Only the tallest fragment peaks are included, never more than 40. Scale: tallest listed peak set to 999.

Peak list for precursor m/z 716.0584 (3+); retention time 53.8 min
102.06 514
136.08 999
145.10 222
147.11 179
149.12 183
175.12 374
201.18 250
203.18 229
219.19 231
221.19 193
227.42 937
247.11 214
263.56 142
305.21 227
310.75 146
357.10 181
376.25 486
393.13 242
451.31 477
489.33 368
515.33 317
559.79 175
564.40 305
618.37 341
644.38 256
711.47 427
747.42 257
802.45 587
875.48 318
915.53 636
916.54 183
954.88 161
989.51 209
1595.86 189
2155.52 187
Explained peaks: y1 +R = 175.12, y5 = 515.33, y6 +E = 644.38, y8 +SA = 802.45, y9 +L = 915.53, b1 +(itraq8)-A = 376.25, b2 +L = 489.33, b3 +E = 618.37, b4 +E = 747.42, b5 +Q = 875.48, b6 +N = 989.51, immonium E = 102.06, tag ion = 305.21
Peptide: (itraq8)-ALEEQNELLSAELGGLR
P(correct): 99%
PTMs: an iTRAQ 8-plex tag on the N-terminus
Molecular formula: C85[13C]7H156N25[15N]O32
Calculated mass: 2145.1584 Da
Error: -2.3 ppm
Share of listed intensity explained: 43%
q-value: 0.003
Precursor neutral mass: 2145.153 Da
Order taken from the database: E7-L8, S10-A11, L13-L16

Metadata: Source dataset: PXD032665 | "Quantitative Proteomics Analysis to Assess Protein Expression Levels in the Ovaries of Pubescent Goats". The sample originates from Capra hircus. The sample: strain: Anhui white goat; material: ovary; itraq mix: prepubertal and pubertal ovaries. Proteins were subjected to digestion with trypsin. Analysis was carried out on Q Exactive HF.